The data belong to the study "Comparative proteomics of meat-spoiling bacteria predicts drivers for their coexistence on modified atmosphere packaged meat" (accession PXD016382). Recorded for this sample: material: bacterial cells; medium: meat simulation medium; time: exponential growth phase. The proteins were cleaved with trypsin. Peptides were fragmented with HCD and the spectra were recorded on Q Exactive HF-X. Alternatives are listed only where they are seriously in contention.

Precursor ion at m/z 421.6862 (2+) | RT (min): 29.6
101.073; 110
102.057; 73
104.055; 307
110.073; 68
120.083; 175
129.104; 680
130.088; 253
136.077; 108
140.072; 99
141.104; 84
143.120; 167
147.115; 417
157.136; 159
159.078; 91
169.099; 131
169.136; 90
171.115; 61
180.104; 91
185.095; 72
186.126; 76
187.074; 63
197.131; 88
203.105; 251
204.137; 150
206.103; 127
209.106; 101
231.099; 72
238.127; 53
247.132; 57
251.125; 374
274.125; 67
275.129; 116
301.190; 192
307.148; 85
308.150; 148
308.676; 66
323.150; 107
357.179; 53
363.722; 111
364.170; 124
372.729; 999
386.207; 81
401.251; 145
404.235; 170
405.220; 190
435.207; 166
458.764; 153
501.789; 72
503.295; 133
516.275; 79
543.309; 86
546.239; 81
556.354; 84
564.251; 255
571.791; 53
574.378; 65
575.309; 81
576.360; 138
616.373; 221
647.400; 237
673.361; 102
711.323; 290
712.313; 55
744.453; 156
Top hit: MFEAC[Carbamidomethyl]GK
P(correct): 99%
Modifications: carbamidomethylation on C5
Elemental formula: C35H55N9O11S2
Theoretical neutral mass: 841.3462 Da
Observed mass: 841.358 Da
Assignments: 102.057 (immonium E); 104.055 (immonium M); 120.083 (immonium F); 129.104 (y1-18); 130.088 (y1-17); 147.115 (y1); 186.126 (y2-18); 204.137 (y2); 251.125 (a2); 364.170 (y3); 435.207 (y4); 546.239 (y5-18); 564.251 (y5); 711.323 (y6)